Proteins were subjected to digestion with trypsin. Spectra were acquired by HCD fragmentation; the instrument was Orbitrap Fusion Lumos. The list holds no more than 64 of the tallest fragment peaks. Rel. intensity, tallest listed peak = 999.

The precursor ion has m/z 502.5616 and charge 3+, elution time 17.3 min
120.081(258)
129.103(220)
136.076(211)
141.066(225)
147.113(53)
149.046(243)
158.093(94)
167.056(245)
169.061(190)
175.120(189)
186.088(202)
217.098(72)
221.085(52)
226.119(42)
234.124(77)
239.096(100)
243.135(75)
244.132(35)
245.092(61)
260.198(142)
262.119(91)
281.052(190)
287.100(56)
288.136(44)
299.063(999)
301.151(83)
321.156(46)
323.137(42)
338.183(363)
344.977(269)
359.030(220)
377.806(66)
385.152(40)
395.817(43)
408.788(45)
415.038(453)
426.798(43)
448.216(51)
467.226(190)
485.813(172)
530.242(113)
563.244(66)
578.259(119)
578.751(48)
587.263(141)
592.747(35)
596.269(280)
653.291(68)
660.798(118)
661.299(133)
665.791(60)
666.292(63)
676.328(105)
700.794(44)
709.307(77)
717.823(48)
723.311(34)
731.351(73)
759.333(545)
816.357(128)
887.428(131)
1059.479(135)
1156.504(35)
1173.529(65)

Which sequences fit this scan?
ANFND[Carbamidomethyl]KYEEYR
Estimated probability: 85%
Close rivals: other (15%)

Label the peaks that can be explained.
| m/z | ion |
|---|---|
| 120.081 | imm. F |
| 136.076 | imm. Y |
| 158.093 | a2 |
| 169.061 | b2-NH3 |
| 175.120 | y1 |
| 186.088 | b2 |
| 234.124 | int. NF-CO |
| 262.119 | int. NF |
| 287.100 | int. ND[Carbamidomethyl] |
| 301.151 | int. D[Carbamidomethyl]K |
| 321.156 | y2-NH3 |
| 338.183 | y2 |
| 467.226 | y3 |
| 530.242 | y7++ |
| 578.259 | y4-H2O |
| 578.751 | y8-NH3++ |
| 587.263 | y8++ |
| 596.269 | y4 |
| 660.798 | y9++ |
| 661.299 | y9++ 13C |
| 709.307 | y10-NH3++ |
| 717.823 | y10++ |
| 759.333 | y5 |
| 887.428 | y6 |
| 1059.479 | y7 |
| 1156.504 | y8-NH3 |
| 1173.529 | y8 |

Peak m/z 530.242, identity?
The m/z 530.242 peak is y7++, meaning the last 7 residues (DKYEEYR), charge 2+.

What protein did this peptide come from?
Large ribosomal subunit protein eL8z (RPL7AA, P49692), residues 215 to 225; the same sequence is also encoded elsewhere (other genes: 5).

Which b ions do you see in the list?
b2.